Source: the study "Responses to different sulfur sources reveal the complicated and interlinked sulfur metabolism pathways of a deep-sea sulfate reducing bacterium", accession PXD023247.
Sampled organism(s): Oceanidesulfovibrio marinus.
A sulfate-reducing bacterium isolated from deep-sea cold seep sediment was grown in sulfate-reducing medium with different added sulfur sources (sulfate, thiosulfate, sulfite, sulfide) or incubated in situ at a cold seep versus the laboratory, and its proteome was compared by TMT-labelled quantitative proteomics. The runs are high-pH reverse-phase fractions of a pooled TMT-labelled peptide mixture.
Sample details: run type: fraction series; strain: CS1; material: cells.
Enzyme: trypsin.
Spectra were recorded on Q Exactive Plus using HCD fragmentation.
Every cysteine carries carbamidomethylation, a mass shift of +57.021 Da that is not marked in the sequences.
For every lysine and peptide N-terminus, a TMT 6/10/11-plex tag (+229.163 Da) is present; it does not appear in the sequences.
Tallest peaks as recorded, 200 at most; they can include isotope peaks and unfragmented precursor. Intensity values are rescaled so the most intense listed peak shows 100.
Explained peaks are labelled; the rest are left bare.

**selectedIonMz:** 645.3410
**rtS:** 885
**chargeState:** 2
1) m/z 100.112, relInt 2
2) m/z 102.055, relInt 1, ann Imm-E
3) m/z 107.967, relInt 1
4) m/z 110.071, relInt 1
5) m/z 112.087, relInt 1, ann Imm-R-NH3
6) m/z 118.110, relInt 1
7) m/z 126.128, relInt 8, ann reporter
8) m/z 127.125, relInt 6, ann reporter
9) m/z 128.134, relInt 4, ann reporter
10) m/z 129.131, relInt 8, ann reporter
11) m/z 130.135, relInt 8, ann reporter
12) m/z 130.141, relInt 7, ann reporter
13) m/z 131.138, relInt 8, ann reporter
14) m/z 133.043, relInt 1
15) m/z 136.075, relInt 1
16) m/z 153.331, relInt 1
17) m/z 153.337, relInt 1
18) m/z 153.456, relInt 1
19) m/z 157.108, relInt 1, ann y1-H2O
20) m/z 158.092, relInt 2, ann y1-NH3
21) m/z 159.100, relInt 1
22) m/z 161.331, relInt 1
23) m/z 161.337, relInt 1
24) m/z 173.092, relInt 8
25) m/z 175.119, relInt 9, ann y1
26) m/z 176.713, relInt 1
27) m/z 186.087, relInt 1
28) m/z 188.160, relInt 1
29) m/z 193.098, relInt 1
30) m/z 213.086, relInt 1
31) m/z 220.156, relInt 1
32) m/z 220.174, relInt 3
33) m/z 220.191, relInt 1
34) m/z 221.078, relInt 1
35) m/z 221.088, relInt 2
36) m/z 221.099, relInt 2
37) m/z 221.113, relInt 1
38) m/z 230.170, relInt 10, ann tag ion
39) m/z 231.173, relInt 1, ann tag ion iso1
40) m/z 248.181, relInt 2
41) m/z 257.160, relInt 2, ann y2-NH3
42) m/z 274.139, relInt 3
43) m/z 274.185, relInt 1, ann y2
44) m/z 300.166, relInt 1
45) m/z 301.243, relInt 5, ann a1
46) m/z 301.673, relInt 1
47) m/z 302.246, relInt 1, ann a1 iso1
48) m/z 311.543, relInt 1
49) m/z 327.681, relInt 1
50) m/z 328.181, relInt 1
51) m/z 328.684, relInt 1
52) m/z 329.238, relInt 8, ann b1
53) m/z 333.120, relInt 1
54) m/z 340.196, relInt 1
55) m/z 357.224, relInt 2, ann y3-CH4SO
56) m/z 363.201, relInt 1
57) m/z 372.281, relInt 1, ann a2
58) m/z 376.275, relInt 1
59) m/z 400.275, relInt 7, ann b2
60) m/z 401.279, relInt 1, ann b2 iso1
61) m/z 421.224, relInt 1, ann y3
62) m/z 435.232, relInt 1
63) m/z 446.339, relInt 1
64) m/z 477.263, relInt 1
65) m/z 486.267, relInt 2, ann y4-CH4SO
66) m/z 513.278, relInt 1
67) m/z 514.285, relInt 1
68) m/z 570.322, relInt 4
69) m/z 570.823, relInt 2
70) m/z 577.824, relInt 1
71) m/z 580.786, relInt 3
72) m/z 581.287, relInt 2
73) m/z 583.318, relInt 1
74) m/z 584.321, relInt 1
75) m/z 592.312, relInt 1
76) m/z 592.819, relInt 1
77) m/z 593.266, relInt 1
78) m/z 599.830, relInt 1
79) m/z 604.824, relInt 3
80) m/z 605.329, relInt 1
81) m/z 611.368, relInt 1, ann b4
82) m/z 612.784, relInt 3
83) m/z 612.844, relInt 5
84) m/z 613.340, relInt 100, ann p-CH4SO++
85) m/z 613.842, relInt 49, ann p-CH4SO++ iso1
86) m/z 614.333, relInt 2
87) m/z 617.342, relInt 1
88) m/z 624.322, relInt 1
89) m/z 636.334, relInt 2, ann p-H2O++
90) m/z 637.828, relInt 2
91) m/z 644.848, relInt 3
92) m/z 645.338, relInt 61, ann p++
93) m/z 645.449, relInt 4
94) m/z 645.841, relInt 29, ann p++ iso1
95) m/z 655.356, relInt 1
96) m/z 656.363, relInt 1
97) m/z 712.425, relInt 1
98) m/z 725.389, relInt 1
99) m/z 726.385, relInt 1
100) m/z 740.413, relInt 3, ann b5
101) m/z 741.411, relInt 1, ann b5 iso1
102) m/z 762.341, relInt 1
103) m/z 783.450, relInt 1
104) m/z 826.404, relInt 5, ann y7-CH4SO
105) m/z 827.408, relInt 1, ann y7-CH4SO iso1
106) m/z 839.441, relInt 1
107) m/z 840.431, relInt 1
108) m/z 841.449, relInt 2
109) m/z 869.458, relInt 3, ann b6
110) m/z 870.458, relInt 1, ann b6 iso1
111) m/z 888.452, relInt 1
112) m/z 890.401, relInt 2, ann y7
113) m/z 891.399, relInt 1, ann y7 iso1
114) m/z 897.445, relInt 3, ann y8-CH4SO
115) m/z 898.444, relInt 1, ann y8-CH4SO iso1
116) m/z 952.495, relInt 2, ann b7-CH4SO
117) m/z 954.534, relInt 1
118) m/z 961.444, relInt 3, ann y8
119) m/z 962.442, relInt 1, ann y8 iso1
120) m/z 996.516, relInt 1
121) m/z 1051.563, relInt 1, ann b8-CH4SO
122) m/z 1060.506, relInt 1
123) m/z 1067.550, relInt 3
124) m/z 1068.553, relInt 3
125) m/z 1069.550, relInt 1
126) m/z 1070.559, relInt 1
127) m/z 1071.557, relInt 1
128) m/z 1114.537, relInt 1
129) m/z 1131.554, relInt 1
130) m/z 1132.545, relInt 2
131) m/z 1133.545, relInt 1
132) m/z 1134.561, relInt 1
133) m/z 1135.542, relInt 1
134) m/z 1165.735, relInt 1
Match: VAPNEEM[+15.9949]VR (99%)
PTMs: oxidation on M7
Formula: C51[13C]4H93N14[15N]O18S
Mass error: +2.0 ppm
Matched intensity: 76%
Protein's organism: Oceanidesulfovibrio marinus
Observed mass: 1288.667 Da